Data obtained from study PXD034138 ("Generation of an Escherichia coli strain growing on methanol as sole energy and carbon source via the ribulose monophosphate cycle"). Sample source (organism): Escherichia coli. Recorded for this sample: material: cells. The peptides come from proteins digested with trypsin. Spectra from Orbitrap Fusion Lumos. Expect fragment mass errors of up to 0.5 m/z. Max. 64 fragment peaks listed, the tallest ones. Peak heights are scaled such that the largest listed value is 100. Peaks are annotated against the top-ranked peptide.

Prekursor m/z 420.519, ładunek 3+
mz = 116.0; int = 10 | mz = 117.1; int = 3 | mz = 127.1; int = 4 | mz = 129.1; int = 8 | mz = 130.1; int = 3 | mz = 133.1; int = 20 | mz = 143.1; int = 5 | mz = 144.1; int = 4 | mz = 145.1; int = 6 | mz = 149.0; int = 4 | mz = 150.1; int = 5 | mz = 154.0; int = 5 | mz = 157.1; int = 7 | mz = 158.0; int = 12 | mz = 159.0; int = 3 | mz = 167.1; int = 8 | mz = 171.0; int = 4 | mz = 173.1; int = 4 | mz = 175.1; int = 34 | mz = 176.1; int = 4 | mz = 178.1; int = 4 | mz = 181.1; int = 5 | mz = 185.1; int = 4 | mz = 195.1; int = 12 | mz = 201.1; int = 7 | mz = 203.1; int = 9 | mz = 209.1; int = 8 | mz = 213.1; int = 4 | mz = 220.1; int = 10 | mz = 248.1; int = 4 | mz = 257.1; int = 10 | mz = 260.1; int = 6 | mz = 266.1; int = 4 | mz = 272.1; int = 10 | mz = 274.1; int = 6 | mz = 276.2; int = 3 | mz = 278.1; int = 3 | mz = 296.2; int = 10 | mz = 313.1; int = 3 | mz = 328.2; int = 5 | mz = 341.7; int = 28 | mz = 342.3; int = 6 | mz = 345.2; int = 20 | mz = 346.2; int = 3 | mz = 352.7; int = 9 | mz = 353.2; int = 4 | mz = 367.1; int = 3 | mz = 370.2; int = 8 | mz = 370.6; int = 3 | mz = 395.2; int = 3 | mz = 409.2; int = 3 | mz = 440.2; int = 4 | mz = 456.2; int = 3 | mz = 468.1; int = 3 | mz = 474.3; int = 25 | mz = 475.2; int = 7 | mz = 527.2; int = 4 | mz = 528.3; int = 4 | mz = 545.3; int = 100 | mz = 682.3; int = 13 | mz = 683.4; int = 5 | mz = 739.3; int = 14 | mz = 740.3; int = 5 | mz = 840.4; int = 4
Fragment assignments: 175.1 = y1 +R, 274.1 = y2 +V, 345.2 = y3 +A, 474.3 = y4 +E, 545.3 = y5 +A, 682.3 = y6 +H, 341.7 = y6^2+, 739.3 = y7 +G, 370.2 = y7^2+, 840.4 = y8 +T, 248.1 = b2 +C(+57.02)S, 157.1 = y1-H2O, 158.0 = y1-NH3, 257.1 = y2-NH3, 328.2 = y3-NH3, 456.2 = y4-H2O, 527.2 = y5-H2O, 133.1 = a1, 220.1 = a2, 475.2 = y4 isotope, 683.4 = y6 isotope, 740.3 = y7 isotope
Proposed peptide: C(+57.02)SGDTGHAEAVR (prob. 99%)
Mods: carbamidomethylation on C1
Calculated mass: 1258.5360 Da
Matched intensity: 61%
Cleavages seen: 9 of 11
Taxon: Escherichia coli
Measured neutral mass: 1258.535 Da
Residues the ladder does not order: C1-S2, G3-D4